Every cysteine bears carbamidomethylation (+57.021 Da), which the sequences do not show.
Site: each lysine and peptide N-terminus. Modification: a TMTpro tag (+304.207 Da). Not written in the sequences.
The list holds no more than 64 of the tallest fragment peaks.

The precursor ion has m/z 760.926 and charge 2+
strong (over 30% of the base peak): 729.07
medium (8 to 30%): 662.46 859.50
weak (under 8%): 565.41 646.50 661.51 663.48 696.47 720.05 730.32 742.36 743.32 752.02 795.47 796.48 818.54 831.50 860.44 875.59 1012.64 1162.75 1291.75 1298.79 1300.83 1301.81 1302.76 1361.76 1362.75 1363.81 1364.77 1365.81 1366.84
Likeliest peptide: GM[+15.9949]HGGVPGGK 0.99
Modified residues: oxidation on M2
Elemental formula: C53[13C]14H111N15[15N]4O18S
Intensity explained: 28%
Protein match: Extracellular glycoprotein lacritin (LACRT, Q9GZZ8)
Taxon: Homo sapiens
Precursor neutral mass: 1519.837 Da
Order taken from the database: G1-H3, G4-V6, G8-K10
Explained peaks:
y3 565.41
b3 646.50
y4 662.46
y4 isotope 663.48
parent-H2O(2+) 752.02
a6 831.50
b6 859.50
b6 isotope 860.44
y7 875.59

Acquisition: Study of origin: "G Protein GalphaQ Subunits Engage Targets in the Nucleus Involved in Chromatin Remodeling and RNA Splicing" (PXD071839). Sample species: Homo sapiens. Enzyme used for proteolysis: trypsin. Which instrument and fragmentation? Orbitrap Fusion and CID. MS2 resolution: low (0.5 m/z tolerance).